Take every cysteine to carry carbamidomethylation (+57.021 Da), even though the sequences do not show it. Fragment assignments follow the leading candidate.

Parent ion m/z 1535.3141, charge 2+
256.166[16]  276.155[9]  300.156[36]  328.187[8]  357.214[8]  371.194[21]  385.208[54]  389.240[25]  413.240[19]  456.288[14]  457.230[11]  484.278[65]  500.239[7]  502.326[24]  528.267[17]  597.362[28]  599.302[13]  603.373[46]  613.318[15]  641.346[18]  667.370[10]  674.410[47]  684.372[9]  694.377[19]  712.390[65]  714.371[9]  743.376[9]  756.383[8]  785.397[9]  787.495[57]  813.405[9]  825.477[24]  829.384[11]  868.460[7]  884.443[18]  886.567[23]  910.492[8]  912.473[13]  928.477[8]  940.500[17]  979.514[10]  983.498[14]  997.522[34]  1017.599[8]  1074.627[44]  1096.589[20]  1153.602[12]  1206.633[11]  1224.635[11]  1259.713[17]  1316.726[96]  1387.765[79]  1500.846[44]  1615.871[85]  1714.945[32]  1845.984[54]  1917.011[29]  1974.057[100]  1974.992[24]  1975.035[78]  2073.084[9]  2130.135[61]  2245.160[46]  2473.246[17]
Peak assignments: b3 (256.166); y2 (276.155); internal AEV (300.156); internal VLD (328.187); a4 (357.214); b4 (385.208); y3 (389.240); internal IAEV (413.240); internal EVLD (457.230); b5 (484.278); y4 (502.326); b6 (597.362); y5 (603.373); y6 (674.410); b7-H2O (694.377); b7 (712.390); y7 (787.495); b8 (825.477); y8 (886.567); b9 (940.500); b10-H2O (979.514); b10 (997.522); y9 (1017.599); y10 (1074.627); b11 (1096.589); b12 (1153.602); b13-H2O (1206.633); b13 (1224.635); y12 (1259.713); y13 (1316.726); y14 (1387.765); y15 (1500.846); y16 (1615.871); y17 (1714.945); y18 (1845.984); y19 (1917.011); y20 (1974.057); y22 (2130.135); y23 (2245.160); y25 (2473.246)
Call: AIAEVLDLDGVGAMVDIAGGQGMVLATLLEK (0.99)
Modifications: none
Calculated mass: 3068.6138 Da
Mass error: -0.0 ppm
Matched intensity: 80%
Precursor neutral mass: 3068.614 Da
Order not fixed by the main ion series: A1-A3, G20-Q21, E30-K31

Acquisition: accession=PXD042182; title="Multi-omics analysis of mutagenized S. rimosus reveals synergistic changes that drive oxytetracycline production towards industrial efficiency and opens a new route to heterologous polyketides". The analysed material came from Streptomyces rimosus subsp. rimosus. Sample conditions: material: cells. Peptides were generated by digestion with trypsin. These spectra were measured on Q Exactive HF. The software merged each recognised isotope cluster into one peak at charge 1.